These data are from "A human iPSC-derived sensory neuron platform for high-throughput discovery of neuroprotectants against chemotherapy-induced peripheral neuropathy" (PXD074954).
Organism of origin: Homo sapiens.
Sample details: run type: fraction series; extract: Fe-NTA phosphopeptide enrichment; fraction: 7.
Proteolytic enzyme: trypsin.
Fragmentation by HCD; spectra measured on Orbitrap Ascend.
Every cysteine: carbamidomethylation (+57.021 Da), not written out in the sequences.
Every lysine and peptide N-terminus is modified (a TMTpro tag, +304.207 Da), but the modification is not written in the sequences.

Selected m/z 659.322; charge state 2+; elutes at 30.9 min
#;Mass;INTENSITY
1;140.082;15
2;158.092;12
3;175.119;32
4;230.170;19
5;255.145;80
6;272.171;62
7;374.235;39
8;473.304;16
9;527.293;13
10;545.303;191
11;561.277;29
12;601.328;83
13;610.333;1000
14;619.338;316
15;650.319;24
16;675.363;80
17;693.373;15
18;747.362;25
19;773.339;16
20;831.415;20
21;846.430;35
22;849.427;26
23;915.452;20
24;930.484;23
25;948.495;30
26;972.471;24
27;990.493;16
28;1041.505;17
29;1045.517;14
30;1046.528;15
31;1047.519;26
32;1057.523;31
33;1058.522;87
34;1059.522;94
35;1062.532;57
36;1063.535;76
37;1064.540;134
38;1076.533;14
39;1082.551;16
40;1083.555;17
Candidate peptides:
  S(ph)VSDSSVPR: 0.99
Mods: phosphorylation on S1; Molecular formula: C45[13C]7H90N13[15N]2O22P; Theoretical neutral mass: 1316.6298 Da; Backbone bonds with an ion: 5 of 8; From protein: Bridge-like lipid transfer protein family member 1 (BLTP1, Q2LD37); Residues: 4367-4375; Species: Homo sapiens; Observed mass: 1316.629 Da; Residues the ladder does not order: S3-D4, S5-V7
Matched peaks:
| m/z | ion |
|---|---|
| 175.119 | y1 |
| 272.171 | y2 |
| 545.303 | y5 |
| 747.362 | y7 |
| 846.430 | y8 |
| 773.339 | b4 |
| 158.092 | y1-NH3 |
| 255.145 | y2-NH3 |
| 527.293 | y5-H2O |
| 473.304 | b2-H3PO4 |
| 675.363 | b4-H3PO4 |
| 849.427 | b6-H3PO4 |
| 948.495 | b7-H3PO4 |
| 610.333 | prec-H3PO4²⁺ |
| 650.319 | prec-H2O²⁺ |